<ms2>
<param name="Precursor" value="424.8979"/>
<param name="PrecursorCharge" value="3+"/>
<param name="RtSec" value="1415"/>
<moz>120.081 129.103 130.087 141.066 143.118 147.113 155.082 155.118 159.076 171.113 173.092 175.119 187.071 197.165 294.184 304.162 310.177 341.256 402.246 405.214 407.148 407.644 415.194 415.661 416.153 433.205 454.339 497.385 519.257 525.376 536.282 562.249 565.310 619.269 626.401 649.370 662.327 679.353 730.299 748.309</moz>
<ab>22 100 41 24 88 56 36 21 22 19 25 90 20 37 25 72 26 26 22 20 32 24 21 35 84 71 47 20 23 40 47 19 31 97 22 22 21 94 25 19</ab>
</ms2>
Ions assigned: y(1) (175.119), y(2) (304.162), y(3) (433.205), y(4) (562.249), y(5) (619.269), y(6) (748.309), b(3) (341.256), b(4) (454.339), b(5) (525.376), y(3)-H2O (415.194), y(6)-H2O (730.299), a(5) (497.385)
Putative IDs:
1. KIVLAEGEEER: 0.99
Modified residues: none
Molecular formula: C54H93N15O20
Precursor error: -0.2 ppm
Matched intensity: 34%
Bond coverage: 8 of 10
Observed mass: 1271.672 Da

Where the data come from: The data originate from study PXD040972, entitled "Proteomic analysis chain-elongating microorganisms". Conditions of this sample: organism: Clostridium kluyveri-dominated enrichment culture; material: cell pellet; medium: mineral medium. The protein sample was treated with trypsin for digestion. Peptides were fragmented with HCD and the spectra were recorded on Q Exactive.